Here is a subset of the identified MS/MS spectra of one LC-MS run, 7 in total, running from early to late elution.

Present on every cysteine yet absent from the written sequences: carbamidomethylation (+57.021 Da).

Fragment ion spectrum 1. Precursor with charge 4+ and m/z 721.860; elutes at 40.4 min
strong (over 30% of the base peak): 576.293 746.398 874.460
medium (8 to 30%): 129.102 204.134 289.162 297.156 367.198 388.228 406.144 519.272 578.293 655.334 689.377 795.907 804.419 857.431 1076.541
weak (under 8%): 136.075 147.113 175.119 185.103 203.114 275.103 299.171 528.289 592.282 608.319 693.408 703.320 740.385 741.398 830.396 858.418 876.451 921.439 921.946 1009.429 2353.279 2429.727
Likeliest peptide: [+43.0058]-APTQWLDGKHTIFGRVCQGIGMVNR
Confidence in the match: fairly high
PTMs: carbamylation on the N-terminus
Molecular formula: C125H198N40O35S2
Fragment matches:
y1	175.119
y2	289.162
int(QGI)	299.171
y3	388.228
y4	519.272
y5	576.293
y6	689.377
y7	746.398
y8-17	857.431
y8	874.460
b15^2	876.451

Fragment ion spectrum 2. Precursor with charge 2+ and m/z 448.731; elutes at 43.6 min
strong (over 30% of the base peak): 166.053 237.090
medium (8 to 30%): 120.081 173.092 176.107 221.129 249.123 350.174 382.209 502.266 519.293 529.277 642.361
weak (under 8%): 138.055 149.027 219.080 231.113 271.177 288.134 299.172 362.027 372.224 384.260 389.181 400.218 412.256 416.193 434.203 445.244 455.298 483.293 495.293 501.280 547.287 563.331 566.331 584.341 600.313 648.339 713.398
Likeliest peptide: FTGAGILAM[+15.9949]
Confidence in the match: high
PTMs: oxidation on M9
Molecular formula: C40H65N9O12S
Fragment matches:
immonium F	120.081
y1	166.053
y2-64	173.092
y2-18	219.080
a2	221.129
b2-18	231.113
y2	237.090
b2	249.123
b3-18	288.134
int(GAGI)	299.172
y3	350.174
b5-18	416.193
b5	434.203
y4-18	445.244
a6	519.293
b6-18	529.277
b6	547.287
y7-64	584.341
b7-18	642.361
y7	648.339
b8-18	713.398

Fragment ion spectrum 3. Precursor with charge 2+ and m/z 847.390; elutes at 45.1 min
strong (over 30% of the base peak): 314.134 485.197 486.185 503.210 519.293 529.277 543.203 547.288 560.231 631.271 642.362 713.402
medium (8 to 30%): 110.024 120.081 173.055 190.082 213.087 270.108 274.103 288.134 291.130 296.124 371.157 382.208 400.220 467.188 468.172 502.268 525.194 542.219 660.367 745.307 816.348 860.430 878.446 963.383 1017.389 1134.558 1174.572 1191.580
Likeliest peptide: FTGAGILAM[+15.9949]ANAGPDTNG
Confidence in the match: fairly high
PTMs: oxidation on M9
Molecular formula: C71H112N20O26S
Fragment matches:
immonium F	120.081
y2-17	173.055
y2	190.082
int(PD)	213.087
int(GPD)	270.108
y3-17	274.103
b3-18	288.134
y3	291.130
int(PDT-18)	296.124
int(PDT)	314.134
int(GPDT)	371.157
y5-18	485.197
y5-17	486.185
y5	503.210
a6	519.293
b6-18	529.277
y6-18	542.219
y6-17	543.203
b6	547.288
y6	560.231
y7	631.271
b7-18	642.362
b7	660.367
b8-18	713.402
y8	745.307
y9	816.348
b9-18	860.430
b9	878.446
y10	963.383
y11-17	1017.389
b12	1134.558
b13	1191.580

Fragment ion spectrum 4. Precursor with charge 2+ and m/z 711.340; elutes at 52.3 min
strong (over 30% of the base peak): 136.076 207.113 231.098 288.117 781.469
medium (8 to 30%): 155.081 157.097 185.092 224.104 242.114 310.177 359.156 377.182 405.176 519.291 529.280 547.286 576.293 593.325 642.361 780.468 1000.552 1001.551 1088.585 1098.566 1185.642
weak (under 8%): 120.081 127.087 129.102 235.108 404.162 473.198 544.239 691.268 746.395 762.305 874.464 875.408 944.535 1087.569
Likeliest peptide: FTGAGILAM[+15.9949]ANAGPD
Confidence in the match: high
PTMs: oxidation on M9
Molecular formula: C61H96N16O21S
Fragment matches:
immonium F	120.081
y2	231.098
y3	288.117
y4	359.156
b4	377.182
int(AM[+15.9949]AN)	404.162
y5	473.198
a6	519.291
b6-18	529.280
y6	544.239
b6	547.286
b7-18	642.361
y7	691.268
y8	762.305
y9	875.408

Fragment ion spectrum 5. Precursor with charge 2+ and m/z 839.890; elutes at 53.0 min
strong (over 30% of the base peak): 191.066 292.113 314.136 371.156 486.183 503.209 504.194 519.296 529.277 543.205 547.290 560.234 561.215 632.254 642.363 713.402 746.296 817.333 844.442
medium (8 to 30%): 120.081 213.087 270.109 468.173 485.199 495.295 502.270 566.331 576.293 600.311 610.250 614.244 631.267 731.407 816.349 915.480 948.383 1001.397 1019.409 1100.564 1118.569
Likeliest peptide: FTGAGILAMANAGPDTN[+0.9840]G
Confidence in the match: high
PTMs: deamidation on N17
Molecular formula: C71H111N19O26S
Fragment matches:
immonium F	120.081
y2	191.066
int(PD)	213.087
int(GPD)	270.109
y3	292.113
int(PDT)	314.136
int(GPDT)	371.156
y5-18	486.183
y5	504.194
a6	519.296
b6-18	529.277
y6-18	543.205
b6	547.290
y6	561.215
y7-18	614.244
y7	632.254
b7-18	642.363
b8-18	713.402
b8	731.407
y8	746.296
y9	817.333
b9-18	844.442
b10-18	915.480
y10	948.383
y11-18	1001.397
y11	1019.409
b12-18	1100.564
b12	1118.569

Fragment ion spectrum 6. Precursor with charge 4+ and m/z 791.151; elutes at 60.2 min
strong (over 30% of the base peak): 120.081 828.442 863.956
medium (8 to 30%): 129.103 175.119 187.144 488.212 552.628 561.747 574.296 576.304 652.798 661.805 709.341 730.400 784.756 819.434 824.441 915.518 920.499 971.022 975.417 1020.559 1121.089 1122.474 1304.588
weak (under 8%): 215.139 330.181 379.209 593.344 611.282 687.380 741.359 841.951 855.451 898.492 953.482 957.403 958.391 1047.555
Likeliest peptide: AGPDTNGSQFFVTLAPTQWLDGKHTIFGR
Confidence in the match: fairly high
PTMs: none
Molecular formula: C144H213N39O42
Fragment matches:
immonium F	120.081
y1	175.119
int(TL-28)	187.144
int(TL)	215.139
y3	379.209
y14^3	552.628
y15^3	576.304
y5	593.344
y6	730.400
int(PTQWLD)	741.359
y14-18^2	819.434
y14^2	828.442
y15-17^2	855.451
y15^2	863.956
y8-17	898.492
y8	915.518
y16^2	920.499
b10-18	957.403
b10-17	958.391
y17^2	971.022
b10	975.417
y18^2	1020.559
b13-18	1304.588

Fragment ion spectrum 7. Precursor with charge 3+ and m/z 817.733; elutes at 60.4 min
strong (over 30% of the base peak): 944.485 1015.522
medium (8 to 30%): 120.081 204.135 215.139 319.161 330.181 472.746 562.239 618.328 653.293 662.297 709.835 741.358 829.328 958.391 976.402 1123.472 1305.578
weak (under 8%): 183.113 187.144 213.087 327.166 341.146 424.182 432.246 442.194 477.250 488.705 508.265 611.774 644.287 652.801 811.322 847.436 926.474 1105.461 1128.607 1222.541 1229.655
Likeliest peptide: AGPDTN[+0.9840]GSQFFVTLAPTQWLDGK
Confidence in the match: fairly high
Also possible: AGPDTNGSQ[+0.9840]FFVTLAPTQWLDGK (very low)
Same sequence; the site is what is uncertain.
PTMs: deamidation on N6
Molecular formula: C111H163N27O36
Fragment matches for the leading candidate:
immonium F	120.081
int(TL-28)	187.144
y2	204.135
int(PD)	213.087
int(TL)	215.139
y3	319.161
int(PTQ)	327.166
b4	341.146
b5-18	424.182
y4	432.246
b5	442.194
y8^2	472.746
y9^2	508.265
y5	618.328
int(PTQWLD)	741.358
b9-18	811.322
b9	829.328
y7	847.436
y8-18	926.474
y8	944.485
b10-18	958.391
b10	976.402
y9	1015.522
b11-18	1105.461
b11	1123.472
y10	1128.607
b12	1222.541
y11	1229.655
b13-18	1305.578

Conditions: The sample was prepared from Homo sapiens. Fragmentation | HCD.